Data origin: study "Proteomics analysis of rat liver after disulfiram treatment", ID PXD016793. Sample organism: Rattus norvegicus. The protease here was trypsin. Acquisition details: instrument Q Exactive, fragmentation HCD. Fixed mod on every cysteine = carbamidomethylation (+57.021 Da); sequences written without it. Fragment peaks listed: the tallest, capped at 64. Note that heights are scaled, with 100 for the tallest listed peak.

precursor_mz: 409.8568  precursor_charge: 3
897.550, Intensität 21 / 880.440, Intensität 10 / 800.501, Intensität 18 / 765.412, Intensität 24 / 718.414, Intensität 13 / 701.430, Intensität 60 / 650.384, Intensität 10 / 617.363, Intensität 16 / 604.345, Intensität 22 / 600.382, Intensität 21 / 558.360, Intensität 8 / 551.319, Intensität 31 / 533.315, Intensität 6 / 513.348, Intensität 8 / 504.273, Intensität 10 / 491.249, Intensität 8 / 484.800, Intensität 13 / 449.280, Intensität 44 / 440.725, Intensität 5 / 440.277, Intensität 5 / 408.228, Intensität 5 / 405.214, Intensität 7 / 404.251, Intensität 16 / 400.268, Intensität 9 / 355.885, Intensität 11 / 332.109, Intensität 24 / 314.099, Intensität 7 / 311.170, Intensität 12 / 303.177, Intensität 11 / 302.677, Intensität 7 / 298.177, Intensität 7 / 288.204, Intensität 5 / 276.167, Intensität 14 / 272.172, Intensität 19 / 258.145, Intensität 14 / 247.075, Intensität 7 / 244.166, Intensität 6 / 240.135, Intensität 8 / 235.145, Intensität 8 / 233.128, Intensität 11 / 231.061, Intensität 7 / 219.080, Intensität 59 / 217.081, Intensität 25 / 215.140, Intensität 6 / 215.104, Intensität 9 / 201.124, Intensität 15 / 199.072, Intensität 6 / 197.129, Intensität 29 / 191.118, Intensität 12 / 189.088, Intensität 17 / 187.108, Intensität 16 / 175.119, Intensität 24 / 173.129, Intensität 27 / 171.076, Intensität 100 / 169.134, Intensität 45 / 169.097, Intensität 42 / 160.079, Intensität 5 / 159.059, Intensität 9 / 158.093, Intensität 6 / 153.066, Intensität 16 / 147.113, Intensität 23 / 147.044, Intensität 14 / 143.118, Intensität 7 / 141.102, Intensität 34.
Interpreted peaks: 219.080 -> a2, 551.319 -> y4, 332.109 -> int(TDD), 765.412 -> y6, 147.113 -> y1, 404.251 -> y3, 258.145 -> y2-H2O, 880.440 -> y7, 650.384 -> y5, 491.249 -> y8 2+, 247.075 -> b2, 405.214 -> int(FKE), 314.099 -> int(TDD-H2O), 440.725 -> y7 2+
Call: DMTDDVFKEK
How sure: firm
Modifications: none
Chemical formula: C52H82N12O20S
Error: -0.3 ppm
Share of listed intensity explained: 22%
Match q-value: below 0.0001
From protein: Formimidoyltransferase-cyclodeaminase (Ftcd, O88618)
Species: Rattus norvegicus
Measured neutral mass: 1226.549 Da